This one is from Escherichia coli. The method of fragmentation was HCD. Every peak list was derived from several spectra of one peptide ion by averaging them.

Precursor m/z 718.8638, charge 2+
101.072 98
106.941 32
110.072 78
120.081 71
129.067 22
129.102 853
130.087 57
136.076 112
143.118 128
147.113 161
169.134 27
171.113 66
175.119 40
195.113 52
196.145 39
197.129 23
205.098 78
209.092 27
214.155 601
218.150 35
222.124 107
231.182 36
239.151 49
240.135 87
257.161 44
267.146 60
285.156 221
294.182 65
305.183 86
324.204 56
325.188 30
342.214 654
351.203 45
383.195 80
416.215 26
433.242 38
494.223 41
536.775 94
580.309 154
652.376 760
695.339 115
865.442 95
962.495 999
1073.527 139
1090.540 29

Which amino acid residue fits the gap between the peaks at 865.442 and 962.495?
A gap of 97.053 fits proline (P), residue mass 97.053.

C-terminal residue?
Lysine, i.e. K.

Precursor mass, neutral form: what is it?
(m/z − 1.00728) × 2 = 1435.713 Da.

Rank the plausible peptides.
M(+15.99)AKQPGLDFQSAK
Assignment confidence: secure, 99%

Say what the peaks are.
101.072	Q immonium
120.081	F immonium
129.102	y1-H2O+
130.087	y1-NH3+
147.113	y1+
218.150	y2+
305.183	y3+
383.195	internal PGLD
416.215	y4-NH3+
433.242	y4+
536.775	y10-H2O++
580.309	y5+
695.339	y6+
865.442	y8+
962.495	y9+
1073.527	y10-NH3+

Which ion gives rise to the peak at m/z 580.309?
The ion y5+ accounts for m/z 580.309: the last 5 residues (FQSAK), charge 1+.

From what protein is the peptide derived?
Protein translocase subunit SecY (secY, P0AGA2), residues 1 to 13.

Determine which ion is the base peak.
The peak at m/z 962.495 is the ion y9+, which here means the last 9 residues (PGLDFQSAK), charge 1+.